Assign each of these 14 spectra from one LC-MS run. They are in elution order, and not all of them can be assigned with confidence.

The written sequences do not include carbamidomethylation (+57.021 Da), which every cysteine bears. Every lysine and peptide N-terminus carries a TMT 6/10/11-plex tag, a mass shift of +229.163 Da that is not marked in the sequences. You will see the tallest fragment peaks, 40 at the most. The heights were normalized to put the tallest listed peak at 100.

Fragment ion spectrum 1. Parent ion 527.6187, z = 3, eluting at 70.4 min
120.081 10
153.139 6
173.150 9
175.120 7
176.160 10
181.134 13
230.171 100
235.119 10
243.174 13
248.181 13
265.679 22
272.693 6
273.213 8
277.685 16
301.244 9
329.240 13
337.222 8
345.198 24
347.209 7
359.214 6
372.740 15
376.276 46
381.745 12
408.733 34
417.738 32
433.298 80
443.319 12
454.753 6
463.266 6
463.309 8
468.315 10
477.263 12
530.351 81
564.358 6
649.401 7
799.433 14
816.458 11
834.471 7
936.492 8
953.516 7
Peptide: VRS[+79.9663]FDHPGK 99%
PTMs: phosphorylation on S3
Formula: C62[13C]8H112N17[15N]2O20P
Theoretical neutral mass: 1579.8278 Da
Explained intensity: 66%
Fragment ions:
- 120.08: imm. F
- 230.17: cleaved tag
- 235.12: internal-HP
- 243.17: b(2)++
- 265.68: y(3)++
- 277.69: b(3)-H3PO4++
- 301.24: a(1)
- 329.24: b(1)
- 376.28: y(1)
- 408.73: b(5)-H3PO4++
- 433.30: y(2)
- 468.32: b(2)-NH3
- 477.26: b(6)-H3PO4++
- 530.35: y(3)
- 649.40: y(4)-H2O
- 816.46: b(5)-H3PO4
- 953.52: b(6)-H3PO4

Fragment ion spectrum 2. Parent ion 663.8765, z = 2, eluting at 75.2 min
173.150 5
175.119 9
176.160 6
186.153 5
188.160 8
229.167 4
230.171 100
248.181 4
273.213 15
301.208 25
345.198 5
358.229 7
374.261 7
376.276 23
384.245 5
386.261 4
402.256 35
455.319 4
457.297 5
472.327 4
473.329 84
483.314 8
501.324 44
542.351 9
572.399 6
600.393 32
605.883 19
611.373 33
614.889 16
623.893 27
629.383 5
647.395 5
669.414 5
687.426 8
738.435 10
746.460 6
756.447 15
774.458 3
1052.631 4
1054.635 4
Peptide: ATVVSS[+79.9663]PK 99%
PTMs: phosphorylation on S6
Formula: C50[13C]8H102N11[15N]2O19P
Theoretical neutral mass: 1325.7362 Da
Explained intensity: 72%
Fragment ions:
- 230.17: cleaved tag
- 273.21: a(1)
- 301.21: b(1)
- 374.26: a(2)
- 376.28: y(1)
- 384.25: b(2)-H2O
- 402.26: b(2)
- 455.32: y(2)-H2O
- 473.33: y(2)
- 483.31: b(3)-H2O
- 501.32: b(3)
- 542.35: y(3)-H3PO4
- 572.40: a(4)
- 600.39: b(4)
- 614.89: p-H3PO4++
- 629.38: y(4)-H3PO4
- 669.41: b(5)-H2O
- 687.43: b(5)
- 756.45: b(6)-H3PO4

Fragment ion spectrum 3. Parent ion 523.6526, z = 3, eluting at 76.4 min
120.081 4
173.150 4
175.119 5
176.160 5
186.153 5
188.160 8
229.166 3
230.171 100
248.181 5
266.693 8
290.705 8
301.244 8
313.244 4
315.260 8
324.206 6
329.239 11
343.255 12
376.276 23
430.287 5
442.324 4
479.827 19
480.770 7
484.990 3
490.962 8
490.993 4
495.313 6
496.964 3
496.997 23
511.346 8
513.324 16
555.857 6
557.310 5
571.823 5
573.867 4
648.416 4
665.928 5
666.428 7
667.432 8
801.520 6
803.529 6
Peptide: LST[+79.9663]PQKK 95%
PTMs: phosphorylation on T3
Formula: C59[13C]12H125N13[15N]3O20P
Theoretical neutral mass: 1567.9307 Da
Explained intensity: 48%
Fragment ions:
- 230.17: cleaved tag
- 315.26: a(1)
- 343.26: b(1)
- 376.28: y(1)
- 430.29: b(2)
- 479.83: y(4)++
- 490.99: p-H3PO4+++
- 513.32: b(3)-H3PO4

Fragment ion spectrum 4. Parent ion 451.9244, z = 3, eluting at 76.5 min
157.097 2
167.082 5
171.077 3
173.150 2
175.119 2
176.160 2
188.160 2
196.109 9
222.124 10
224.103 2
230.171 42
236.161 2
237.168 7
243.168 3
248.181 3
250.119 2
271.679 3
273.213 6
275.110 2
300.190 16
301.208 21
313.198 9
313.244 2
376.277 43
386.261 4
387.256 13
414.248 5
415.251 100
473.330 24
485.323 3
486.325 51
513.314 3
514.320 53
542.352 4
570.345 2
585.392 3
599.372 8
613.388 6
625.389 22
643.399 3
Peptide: ANVVTS[+79.9663]PK 90% / ANVVT[+79.9663]SPK 5%
PTMs: phosphorylation on S6
Formula: C51[13C]8H103N12[15N]2O19P
Theoretical neutral mass: 1352.7471 Da
Explained intensity: 78%
Fragment ions, assuming the first:
- 230.17: cleaved tag
- 237.17: y(2)++
- 271.68: y(3)-H3PO4++
- 273.21: a(1)
- 300.19: internal-VVT
- 301.21: b(1)
- 376.28: y(1)
- 387.26: a(2)
- 415.25: b(2)
- 473.33: y(2)
- 486.33: a(3)
- 514.32: b(3)
- 542.35: y(3)-H3PO4
- 585.39: a(4)
- 613.39: b(4)
- 643.40: y(4)-H3PO4

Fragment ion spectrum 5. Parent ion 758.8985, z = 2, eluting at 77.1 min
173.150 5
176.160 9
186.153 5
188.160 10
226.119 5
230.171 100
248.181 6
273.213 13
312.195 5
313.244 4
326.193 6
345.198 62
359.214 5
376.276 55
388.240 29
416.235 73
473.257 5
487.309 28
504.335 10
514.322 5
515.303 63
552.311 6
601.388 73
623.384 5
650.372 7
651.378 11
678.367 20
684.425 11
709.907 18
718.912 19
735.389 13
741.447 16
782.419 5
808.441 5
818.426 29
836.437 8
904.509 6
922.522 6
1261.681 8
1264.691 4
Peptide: DAVYGT[+79.9663]PQK 99%
PTMs: phosphorylation on T6
Formula: C59[13C]8H108N13[15N]2O22P
Theoretical neutral mass: 1515.7740 Da
Explained intensity: 80%
Fragment ions:
- 226.12: internal-PQ
- 230.17: cleaved tag
- 345.20: b(1)
- 376.28: y(1)
- 388.24: a(2)
- 416.24: b(2)
- 487.31: a(3)
- 504.34: y(2)
- 515.30: b(3)
- 601.39: y(3)
- 650.37: a(4)
- 678.37: b(4)
- 684.43: y(4)-H3PO4
- 709.91: p-H3PO4++
- 735.39: b(5)
- 741.45: y(5)-H3PO4
- 818.43: b(6)-H3PO4
- 904.51: y(6)-H3PO4

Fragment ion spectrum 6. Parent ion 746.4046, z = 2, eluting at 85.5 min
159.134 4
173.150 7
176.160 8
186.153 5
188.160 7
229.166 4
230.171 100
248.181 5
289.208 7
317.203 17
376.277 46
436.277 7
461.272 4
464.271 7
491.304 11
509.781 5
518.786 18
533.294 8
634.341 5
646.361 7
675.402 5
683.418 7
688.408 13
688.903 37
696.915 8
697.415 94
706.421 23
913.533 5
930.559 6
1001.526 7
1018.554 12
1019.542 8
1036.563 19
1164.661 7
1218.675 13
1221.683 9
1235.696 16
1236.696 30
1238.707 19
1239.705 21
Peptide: SFS[+79.9663]TIRDK 65% / SFST[+79.9663]IRDK 30%
Fragment ions, assuming the first:
- 230.17: cleaved tag
- 289.21: a(1)
- 317.20: b(1)
- 376.28: y(1)
- 436.28: a(2)
- 464.27: b(2)
- 491.30: y(2)
- 509.78: b(7)-H3PO4++
- 533.29: b(3)-H3PO4
- 634.34: b(4)-H3PO4
- 697.42: p-H3PO4++
- 930.56: y(6)-H3PO4
- 1018.55: b(7)-H3PO4

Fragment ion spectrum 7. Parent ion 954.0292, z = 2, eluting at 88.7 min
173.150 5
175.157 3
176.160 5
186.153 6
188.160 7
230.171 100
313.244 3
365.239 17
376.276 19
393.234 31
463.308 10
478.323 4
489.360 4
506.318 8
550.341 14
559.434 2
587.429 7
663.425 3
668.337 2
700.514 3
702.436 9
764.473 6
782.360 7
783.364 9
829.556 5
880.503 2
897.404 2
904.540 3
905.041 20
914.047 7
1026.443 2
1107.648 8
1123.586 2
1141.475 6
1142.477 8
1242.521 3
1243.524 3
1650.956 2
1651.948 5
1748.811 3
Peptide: KLEYDS[+79.9663]GSLK 70% / KLEYDSGS[+79.9663]LK 30%
Fragment ions, assuming the first:
- 230.17: cleaved tag
- 376.28: y(1)
- 489.36: y(2)
- 559.43: a(1)
- 587.43: b(1)
- 700.51: b(2)
- 702.44: y(5)-H3PO4
- 829.56: b(3)
- 905.04: p-H3PO4++
- 1107.65: b(5)

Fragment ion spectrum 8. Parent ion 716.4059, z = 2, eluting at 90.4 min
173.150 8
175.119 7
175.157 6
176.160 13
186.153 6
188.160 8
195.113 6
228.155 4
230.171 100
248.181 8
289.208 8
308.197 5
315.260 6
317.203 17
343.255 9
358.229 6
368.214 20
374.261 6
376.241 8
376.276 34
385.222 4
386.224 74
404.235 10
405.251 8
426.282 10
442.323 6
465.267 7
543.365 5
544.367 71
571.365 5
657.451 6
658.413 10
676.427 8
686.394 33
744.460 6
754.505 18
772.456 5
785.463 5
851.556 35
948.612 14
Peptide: SS[+79.9663]PPPLPAK 99%
PTMs: phosphorylation on S2
Formula: C57[13C]8H109N12[15N]2O19P
Theoretical neutral mass: 1430.7940 Da
Explained intensity: 65%
Fragment ions:
- 195.11: internal-PP
- 230.17: cleaved tag
- 289.21: a(1)
- 308.20: internal-PPL
- 317.20: b(1)
- 376.28: y(1)
- 386.22: b(2)-H3PO4
- 405.25: internal-PPPL
- 426.28: y(6)++
- 544.37: y(3)
- 657.45: y(4)
- 754.51: y(5)
- 851.56: y(6)
- 948.61: y(7)

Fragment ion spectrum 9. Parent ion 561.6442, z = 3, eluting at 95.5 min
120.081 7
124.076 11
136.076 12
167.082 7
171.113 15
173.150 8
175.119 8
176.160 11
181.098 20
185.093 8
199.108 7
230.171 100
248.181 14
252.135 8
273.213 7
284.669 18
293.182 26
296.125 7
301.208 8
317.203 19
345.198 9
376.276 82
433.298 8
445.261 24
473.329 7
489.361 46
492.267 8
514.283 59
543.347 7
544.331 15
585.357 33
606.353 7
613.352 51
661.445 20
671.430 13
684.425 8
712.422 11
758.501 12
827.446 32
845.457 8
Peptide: SQS[+79.9663]VVDPTALK 99%
PTMs: phosphorylation on S3
Formula: C65[13C]8H126N15[15N]2O25P
Theoretical neutral mass: 1681.9057 Da
Explained intensity: 64%
Fragment ions:
- 171.11: internal-PT-CO
- 181.10: internal-PT-H2O
- 199.11: internal-PT
- 230.17: cleaved tag
- 317.20: b(1)
- 376.28: y(1)
- 445.26: b(2)
- 489.36: y(2)
- 514.28: b(3)-H3PO4
- 613.35: b(4)-H3PO4
- 661.45: y(4)
- 712.42: b(5)-H3PO4
- 758.50: y(5)
- 827.45: b(6)-H3PO4

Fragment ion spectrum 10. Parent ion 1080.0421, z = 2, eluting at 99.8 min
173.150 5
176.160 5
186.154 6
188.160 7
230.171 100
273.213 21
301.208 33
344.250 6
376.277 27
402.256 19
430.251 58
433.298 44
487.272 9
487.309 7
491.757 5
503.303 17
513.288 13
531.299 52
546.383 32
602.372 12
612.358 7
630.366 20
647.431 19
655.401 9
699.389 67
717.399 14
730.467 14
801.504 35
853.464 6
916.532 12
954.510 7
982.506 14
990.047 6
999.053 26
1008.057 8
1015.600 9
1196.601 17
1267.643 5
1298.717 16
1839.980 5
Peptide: AETVS[+79.9663]PGEVDAM[+15.9949]TLGK 99%
PTMs: phosphorylation on S5 and oxidation on M12
Formula: C83[13C]8H154N19[15N]2O34PS
Theoretical neutral mass: 2158.0634 Da
Explained intensity: 84%
Fragment ions:
- 230.17: cleaved tag
- 273.21: a(1)
- 301.21: b(1)
- 376.28: y(1)
- 402.26: a(2)
- 430.25: b(2)
- 433.30: y(2)
- 503.30: a(3)
- 513.29: b(3)-H2O
- 531.30: b(3)
- 546.38: y(3)
- 602.37: a(4)
- 612.36: b(4)-H2O
- 630.37: b(4)
- 647.43: y(4)
- 699.39: b(5)-H3PO4
- 730.47: y(5)-CH4SO
- 801.50: y(6)-CH4SO
- 853.46: b(7)-H3PO4
- 916.53: y(7)-CH4SO
- 982.51: b(8)-H3PO4
- 1015.60: y(8)-CH4SO
- 1196.60: b(10)-H3PO4
- 1267.64: b(11)-H3PO4
- 1298.72: y(11)-CH4SO

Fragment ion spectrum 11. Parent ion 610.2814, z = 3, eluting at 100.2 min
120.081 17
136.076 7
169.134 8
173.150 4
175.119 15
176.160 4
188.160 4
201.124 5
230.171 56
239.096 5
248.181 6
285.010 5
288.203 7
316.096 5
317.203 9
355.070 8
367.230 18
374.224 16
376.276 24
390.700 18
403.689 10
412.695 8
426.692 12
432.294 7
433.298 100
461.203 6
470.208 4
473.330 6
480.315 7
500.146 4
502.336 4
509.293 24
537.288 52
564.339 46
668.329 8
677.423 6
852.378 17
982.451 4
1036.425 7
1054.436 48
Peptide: SGYMS[+79.9663]DSDLMGK 95%
PTMs: phosphorylation on S5
Formula: C68[13C]8H124N15[15N]2O28PS2
Theoretical neutral mass: 1827.8190 Da
Explained intensity: 66%
Fragment ions:
- 136.08: imm. Y
- 230.17: cleaved tag
- 317.20: b(1)
- 374.22: b(2)
- 376.28: y(1)
- 433.30: y(2)
- 509.29: a(3)
- 537.29: b(3)
- 564.34: y(3)
- 668.33: b(4)
- 677.42: y(4)
- 852.38: b(6)-H3PO4
- 1054.44: b(8)-H3PO4

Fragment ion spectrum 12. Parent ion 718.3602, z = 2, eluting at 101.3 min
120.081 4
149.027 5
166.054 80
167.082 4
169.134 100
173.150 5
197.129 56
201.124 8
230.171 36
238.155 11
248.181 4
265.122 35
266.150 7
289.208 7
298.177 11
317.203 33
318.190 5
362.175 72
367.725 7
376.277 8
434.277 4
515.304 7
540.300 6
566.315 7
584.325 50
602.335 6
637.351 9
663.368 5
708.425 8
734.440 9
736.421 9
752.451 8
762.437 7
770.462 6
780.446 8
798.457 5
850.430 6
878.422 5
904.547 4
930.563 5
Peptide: SPTS[+79.9663]PVPVPVM[+15.9949] 99%
PTMs: phosphorylation on S4 and oxidation on M11
Formula: C58[13C]4H104N12[15N]O21PS
Theoretical neutral mass: 1434.7033 Da
Explained intensity: 76%
Fragment ions:
- 166.05: y(1)
- 169.13: internal-PV-CO
- 197.13: internal-PV
- 201.12: y(2)-CH4SO
- 230.17: cleaved tag
- 265.12: y(2)
- 289.21: a(1)
- 298.18: y(3)-CH4SO
- 317.20: b(1)
- 362.18: y(3)
- 515.30: b(3)
- 584.33: b(4)-H3PO4
- 780.45: b(6)-H3PO4
- 850.43: a(6)
- 878.42: b(6)

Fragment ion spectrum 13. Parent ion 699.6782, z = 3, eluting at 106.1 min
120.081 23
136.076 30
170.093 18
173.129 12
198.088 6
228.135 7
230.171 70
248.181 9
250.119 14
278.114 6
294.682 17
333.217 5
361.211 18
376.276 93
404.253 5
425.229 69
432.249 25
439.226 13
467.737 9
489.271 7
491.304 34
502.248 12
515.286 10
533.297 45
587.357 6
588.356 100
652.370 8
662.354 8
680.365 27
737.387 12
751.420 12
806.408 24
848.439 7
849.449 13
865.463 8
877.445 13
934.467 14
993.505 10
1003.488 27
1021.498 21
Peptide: MATFGS[+79.9663]AGSINYPDK 99%
PTMs: phosphorylation on S6
Formula: C84[13C]8H144N19[15N]2O30PS
Theoretical neutral mass: 2096.0055 Da
Explained intensity: 76%
Fragment ions:
- 120.08: imm. F
- 136.08: imm. Y
- 228.14: internal-IN
- 230.17: cleaved tag
- 250.12: internal-NY-CO
- 278.11: internal-NY
- 294.68: y(3)++
- 333.22: a(1)
- 361.21: b(1)
- 376.28: y(1)
- 404.25: a(2)
- 432.25: b(2)
- 491.30: y(2)
- 515.29: b(3)-H2O
- 533.30: b(3)
- 588.36: y(3)
- 652.37: a(4)
- 662.35: b(4)-H2O
- 680.37: b(4)
- 737.39: b(5)
- 751.42: y(4)
- 806.41: b(6)-H3PO4
- 848.44: y(5)-NH3
- 865.46: y(5)
- 877.45: b(7)-H3PO4
- 934.47: b(8)-H3PO4
- 1021.50: b(9)-H3PO4

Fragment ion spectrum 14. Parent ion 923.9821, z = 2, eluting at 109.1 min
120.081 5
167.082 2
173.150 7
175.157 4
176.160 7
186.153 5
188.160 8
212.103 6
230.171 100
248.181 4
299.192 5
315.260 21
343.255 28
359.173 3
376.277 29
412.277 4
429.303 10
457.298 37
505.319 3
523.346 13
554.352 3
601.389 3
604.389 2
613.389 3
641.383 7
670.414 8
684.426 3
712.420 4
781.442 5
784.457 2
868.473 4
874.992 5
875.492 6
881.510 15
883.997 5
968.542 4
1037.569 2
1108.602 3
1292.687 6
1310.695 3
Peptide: LNPSAS[+79.9663]SPNFFK 90% / LNPSASS[+79.9663]PNFFK 5%
PTMs: phosphorylation on S6
Formula: C76[13C]8H130N17[15N]2O25P
Theoretical neutral mass: 1845.9432 Da
Explained intensity: 84%
Fragment ions, assuming the first:
- 120.08: imm. F
- 212.10: internal-NP
- 230.17: cleaved tag
- 315.26: a(1)
- 343.26: b(1)
- 359.17: internal-PNF
- 376.28: y(1)
- 429.30: a(2)
- 457.30: b(2)
- 523.35: y(2)
- 554.35: b(3)
- 613.39: a(4)
- 641.38: b(4)
- 670.41: y(3)
- 684.43: a(5)
- 712.42: b(5)
- 781.44: b(6)-H3PO4
- 784.46: y(4)
- 868.47: b(7)-H3PO4
- 874.99: p-H3PO4++
- 875.49: p-H3PO4++ 13C
- 881.51: y(5)
- 968.54: y(6)
- 1037.57: y(7)-H3PO4
- 1108.60: y(8)-H3PO4
- 1292.69: y(10)-H3PO4

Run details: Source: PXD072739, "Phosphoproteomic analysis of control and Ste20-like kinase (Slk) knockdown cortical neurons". Organism(s): Mus musculus. The study asks which phosphorylation sites in mouse cortical neurons depend on the kinase SLK. Cultured neurons were transduced with control or shRNA against Slk lentivirus (5 replicates each), TMT10plex-labelled, combined, phospho-enriched and fractionated, so each run holds all conditions mixed. Neurons lysed in SDS buffer with phosphatase inhibitors, lyophilized, trypsin digested, TMT10plex labelled, pooled, phosphopeptide enriched, fractionated by hydrophilic ion chromatography, analysed by nano LC-MS/MS on a Q Exactive. Sample conditions: material: cultured cortical neurons; time: 14-15 days in vitro; medium: Basal Medium Eagle with B-27, FBS, glucose, L-glutamine; extract: phosphopeptide enrichment; mixed conditions: control vector (channels 126-128C) and Slk knockdown shRNA (channels 129N-131). The proteins had been digested by trypsin. Fragmentation was carried out by HCD, with Q Exactive as the instrument.